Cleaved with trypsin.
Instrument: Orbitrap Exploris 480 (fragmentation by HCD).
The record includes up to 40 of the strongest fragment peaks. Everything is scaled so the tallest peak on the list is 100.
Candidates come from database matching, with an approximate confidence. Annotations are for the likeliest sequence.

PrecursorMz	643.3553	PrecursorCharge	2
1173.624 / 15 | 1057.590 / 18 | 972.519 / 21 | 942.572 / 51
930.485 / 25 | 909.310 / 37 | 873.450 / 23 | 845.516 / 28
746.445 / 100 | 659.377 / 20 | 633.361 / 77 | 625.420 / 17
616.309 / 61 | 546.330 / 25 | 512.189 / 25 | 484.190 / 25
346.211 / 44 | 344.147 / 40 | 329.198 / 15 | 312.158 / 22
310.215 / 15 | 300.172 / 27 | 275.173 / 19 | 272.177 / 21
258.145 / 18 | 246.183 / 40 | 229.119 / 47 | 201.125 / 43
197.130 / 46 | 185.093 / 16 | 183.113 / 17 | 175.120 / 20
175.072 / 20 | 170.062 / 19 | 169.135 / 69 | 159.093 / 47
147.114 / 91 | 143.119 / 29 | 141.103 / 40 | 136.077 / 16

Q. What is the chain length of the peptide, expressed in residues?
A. Number of residues: 12.

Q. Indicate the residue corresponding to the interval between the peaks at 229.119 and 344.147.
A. Measured gap 115.028 versus residue mass 115.027: a match to aspartate (D).

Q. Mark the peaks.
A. 147.114 is y1 | 169.135 is internal-PV-CO | 175.072 is internal-SS | 197.130 is internal-PV | 201.125 is a2 | 229.119 is b2 | 258.145 is y2-NH3 | 275.173 is y2 | 310.215 is internal-PVL | 312.158 is internal-DPV | 344.147 is b3 | 346.211 is y3 | 546.330 is y5 | 633.361 is y6 | 746.445 is y7 | 845.516 is y8 | 942.572 is y9 | 1057.590 is y10

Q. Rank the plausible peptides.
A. IDDPVLSSIAQK - very high, 99%